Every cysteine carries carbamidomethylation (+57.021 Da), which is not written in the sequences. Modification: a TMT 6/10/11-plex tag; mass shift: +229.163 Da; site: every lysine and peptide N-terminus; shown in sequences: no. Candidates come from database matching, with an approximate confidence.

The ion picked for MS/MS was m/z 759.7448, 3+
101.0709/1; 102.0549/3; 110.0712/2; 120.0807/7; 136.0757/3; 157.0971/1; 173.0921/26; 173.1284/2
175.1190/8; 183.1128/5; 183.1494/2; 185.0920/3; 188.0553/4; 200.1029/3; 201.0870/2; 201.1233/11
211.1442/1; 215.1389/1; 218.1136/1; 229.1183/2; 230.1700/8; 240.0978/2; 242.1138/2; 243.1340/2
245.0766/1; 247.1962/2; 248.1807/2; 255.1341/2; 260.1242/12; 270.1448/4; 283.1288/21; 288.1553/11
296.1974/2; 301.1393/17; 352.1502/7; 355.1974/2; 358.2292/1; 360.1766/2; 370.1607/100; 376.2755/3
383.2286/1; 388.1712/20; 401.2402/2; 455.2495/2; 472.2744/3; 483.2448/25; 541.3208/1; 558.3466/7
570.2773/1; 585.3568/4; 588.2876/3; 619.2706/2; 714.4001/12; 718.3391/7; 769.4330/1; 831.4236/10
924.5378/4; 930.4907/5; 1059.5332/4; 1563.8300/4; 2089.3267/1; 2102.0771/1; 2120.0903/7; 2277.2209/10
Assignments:
101.07 → imm. Q
102.05 → imm. E
120.08 → imm. F
136.08 → imm. Y
175.12 → y1
230.17 → intact tag
358.23 → b1
455.25 → b2-NH3
472.27 → b2
541.32 → y4-NH3
558.35 → y4
585.36 → b3
714.40 → b4
769.43 → y6-NH3
924.54 → b6
1563.83 → y12
2277.22 → precursor
Putative peptide: QNLEPLFEQYIN[Deamidated]NLRR, probability 85% or other, probability 15%
Modified residues: deamidation on N12
Chemical formula: C99[13C]4H162N27[15N]O30
Theoretical neutral mass: 2276.2116 Da
Error: +0.4 ppm
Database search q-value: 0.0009
Measured neutral mass: 2276.213 Da
Order not shown by the fragments: P5-L6, F7-N12, N13-R15

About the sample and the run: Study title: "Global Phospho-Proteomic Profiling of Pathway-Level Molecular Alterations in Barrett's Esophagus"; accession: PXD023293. Material from Homo sapiens was analysed. Recorded for this sample: material: esophageal biopsy; multiplexed: Barrett's esophagus, paired adjacent normal and non-Barrett's control biopsies. Protease for the digest: trypsin. Instrument = Q Exactive HF-X. Multiply charged fragments may be listed at their singly charged m/z, since the data were charge-deconvoluted.